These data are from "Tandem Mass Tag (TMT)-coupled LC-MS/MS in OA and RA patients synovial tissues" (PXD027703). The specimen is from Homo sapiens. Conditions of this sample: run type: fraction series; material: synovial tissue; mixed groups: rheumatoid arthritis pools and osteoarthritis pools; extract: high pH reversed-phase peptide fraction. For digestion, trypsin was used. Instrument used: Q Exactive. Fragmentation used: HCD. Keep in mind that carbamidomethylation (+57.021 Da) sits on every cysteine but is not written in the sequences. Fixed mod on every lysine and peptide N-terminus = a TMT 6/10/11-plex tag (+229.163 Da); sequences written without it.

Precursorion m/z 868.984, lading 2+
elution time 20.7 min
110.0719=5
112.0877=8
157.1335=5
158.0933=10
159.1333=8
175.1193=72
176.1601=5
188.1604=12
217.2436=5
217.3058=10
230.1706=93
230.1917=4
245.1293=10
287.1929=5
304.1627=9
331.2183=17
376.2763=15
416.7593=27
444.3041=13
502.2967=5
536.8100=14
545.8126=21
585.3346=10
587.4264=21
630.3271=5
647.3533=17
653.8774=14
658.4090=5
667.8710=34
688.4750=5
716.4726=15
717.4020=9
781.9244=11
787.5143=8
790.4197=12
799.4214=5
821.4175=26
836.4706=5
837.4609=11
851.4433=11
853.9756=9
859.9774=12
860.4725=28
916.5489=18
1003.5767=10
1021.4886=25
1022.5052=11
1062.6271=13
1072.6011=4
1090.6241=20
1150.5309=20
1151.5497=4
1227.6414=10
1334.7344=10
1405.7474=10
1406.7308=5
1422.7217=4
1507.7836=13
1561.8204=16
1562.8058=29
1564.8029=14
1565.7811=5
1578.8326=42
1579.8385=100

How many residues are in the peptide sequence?
It contains 11 residues.

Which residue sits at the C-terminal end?
Arginine, i.e. R.

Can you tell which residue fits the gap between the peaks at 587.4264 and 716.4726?
The spacing comes out at 129.0462. That corresponds to glutamate (E), residue mass 129.0426.

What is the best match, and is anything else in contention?
KEAESSPFVER
Confidence in the match: 0.99

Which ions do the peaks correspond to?
175.1193 -> y1, 304.1627 -> y2, 647.3533 -> y5, 821.4175 -> y7, 1021.4886 -> y9, 1150.5309 -> y10, 587.4264 -> b1, 716.4726 -> b2, 787.5143 -> b3, 916.5489 -> b4, 1003.5767 -> b5, 502.2967 -> b5²⁺, 1090.6241 -> b6, 545.8126 -> b6²⁺, 1334.7344 -> b8, 667.8710 -> b8²⁺, 717.4020 -> b9²⁺, 781.9244 -> b10²⁺, 158.0933 -> y1-NH3, 630.3271 -> y5-NH3, 1072.6011 -> b6-H2O, 536.8100 -> b6-H2O²⁺, 585.3346 -> b7-H2O²⁺, 688.4750 -> a2, 1062.6271 -> a6, 859.9774 -> prec-H2O²⁺, 860.4725 -> prec-NH3²⁺, 245.1293 -> int(PF), 112.0877 -> immonium R-NH3, 230.1706 -> whole tag

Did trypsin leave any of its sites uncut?
1; cleavage was missed after K1.

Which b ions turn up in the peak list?
b1, b2, b3, b4, b5, b6, b8, b9 and b10.

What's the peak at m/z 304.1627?
m/z 304.1627 is assigned as y2, that is, the last 2 residues (ER), charge 1+.